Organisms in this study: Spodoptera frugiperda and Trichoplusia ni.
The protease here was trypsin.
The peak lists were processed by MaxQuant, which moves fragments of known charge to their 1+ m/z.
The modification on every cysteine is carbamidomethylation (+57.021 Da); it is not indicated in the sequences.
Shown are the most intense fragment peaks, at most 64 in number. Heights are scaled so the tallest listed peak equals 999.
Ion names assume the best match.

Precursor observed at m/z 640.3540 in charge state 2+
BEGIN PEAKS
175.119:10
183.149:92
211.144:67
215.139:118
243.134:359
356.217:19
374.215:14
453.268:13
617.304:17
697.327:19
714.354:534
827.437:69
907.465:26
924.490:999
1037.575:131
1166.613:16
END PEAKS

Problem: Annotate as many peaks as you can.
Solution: y1 175.119; y3 374.215; y5 617.304; y6 714.354; y7 827.437; y8 924.490; y9 1037.575; y10 1166.613; b2 243.134; b3 356.217; b4 453.268; y6-NH3 697.327; y8-NH3 907.465; a2 215.139; int(IP-CO) 183.149; int(IP) 211.144

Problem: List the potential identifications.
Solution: IEIPLPNEQAR
Estimated confidence: 99%

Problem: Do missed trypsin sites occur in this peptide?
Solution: Zero.